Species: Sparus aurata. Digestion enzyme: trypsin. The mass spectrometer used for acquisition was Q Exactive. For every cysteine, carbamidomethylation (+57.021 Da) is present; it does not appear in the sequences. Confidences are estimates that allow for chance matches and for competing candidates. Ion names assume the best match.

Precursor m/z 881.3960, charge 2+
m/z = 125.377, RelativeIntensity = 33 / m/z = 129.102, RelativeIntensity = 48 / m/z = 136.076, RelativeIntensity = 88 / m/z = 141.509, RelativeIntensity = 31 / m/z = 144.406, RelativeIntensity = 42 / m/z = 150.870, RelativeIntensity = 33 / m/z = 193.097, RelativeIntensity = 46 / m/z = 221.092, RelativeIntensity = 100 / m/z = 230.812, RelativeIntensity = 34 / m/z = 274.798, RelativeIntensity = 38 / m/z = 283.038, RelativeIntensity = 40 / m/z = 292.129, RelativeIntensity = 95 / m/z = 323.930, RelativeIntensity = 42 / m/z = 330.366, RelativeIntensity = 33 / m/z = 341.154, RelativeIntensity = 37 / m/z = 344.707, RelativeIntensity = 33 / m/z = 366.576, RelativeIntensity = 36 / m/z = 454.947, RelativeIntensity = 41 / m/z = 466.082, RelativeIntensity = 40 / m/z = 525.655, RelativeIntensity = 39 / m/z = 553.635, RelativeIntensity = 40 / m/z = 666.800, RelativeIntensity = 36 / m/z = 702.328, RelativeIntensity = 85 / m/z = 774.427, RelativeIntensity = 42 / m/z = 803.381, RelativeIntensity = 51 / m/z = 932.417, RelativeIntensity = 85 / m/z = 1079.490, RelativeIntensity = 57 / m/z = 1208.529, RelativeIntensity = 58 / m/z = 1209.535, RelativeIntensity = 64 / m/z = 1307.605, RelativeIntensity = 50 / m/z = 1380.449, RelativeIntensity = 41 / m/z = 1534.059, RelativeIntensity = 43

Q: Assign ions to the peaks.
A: 129.102: y1-H2O, 136.076: immonium Y, 193.097: a2, 221.092: b2, 292.129: b3, 702.328: y6, 803.381: y7, 932.417: y8, 1079.490: y9, 1208.529: y10, 1209.535: y10 M+1, 1307.605: y11

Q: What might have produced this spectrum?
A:
  GYAYVEFETPEEAEK, 99%

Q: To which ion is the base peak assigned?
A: Peak at m/z 221.092, assigned b2: the first 2 residues (GY), charge 1+.

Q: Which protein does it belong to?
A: RRM domain-containing protein (A0A671YBX9), residues 174 to 188.

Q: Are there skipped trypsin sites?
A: No missed cleavages.